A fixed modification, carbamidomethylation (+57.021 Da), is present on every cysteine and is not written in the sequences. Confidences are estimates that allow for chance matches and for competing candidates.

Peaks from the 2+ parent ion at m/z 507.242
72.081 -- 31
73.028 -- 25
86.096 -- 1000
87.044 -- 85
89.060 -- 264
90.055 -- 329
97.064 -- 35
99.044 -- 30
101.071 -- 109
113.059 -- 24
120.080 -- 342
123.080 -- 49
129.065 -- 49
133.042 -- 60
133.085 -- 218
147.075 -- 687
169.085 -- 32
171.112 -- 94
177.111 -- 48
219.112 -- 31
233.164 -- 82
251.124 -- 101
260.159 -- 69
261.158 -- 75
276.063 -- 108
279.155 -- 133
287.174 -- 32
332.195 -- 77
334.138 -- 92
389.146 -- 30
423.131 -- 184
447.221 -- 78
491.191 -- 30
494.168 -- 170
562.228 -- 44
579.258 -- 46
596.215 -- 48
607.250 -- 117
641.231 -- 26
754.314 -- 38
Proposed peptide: CDFALFLGA, probability 99%
Calculated monoisotopic mass: 1012.4688 Da
Explained intensity: 73%
Neutral mass: 1012.469 Da
Identified fragments:
90.055,y1
147.075,y2
260.159,y3
276.063,b2
423.131,b3
494.168,b4
607.250,b5
754.314,b6
129.065,y2-H2O
133.042,a1
579.258,a5
171.112,int(LG)
219.112,int(FA)
233.164,int(LF-CO)
261.158,int(LF)
332.195,int(FAL)
334.138,int(DFA)
447.221,int(DFAL)
86.096,imm. L/I
120.080,imm. F

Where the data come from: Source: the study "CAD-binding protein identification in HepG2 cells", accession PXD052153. The analysed material came from Homo sapiens. Sample conditions: strain: HepG2; material: cell lysate; genotype: stable expression of FLAG-tagged CAD; treatment: pull-down with bait FLAG-CAD; extract: anti-FLAG M2 affinity purification, on-bead tryptic digest. The protease used was trypsin. MS2 spectra: HCD, acquired on Q Exactive.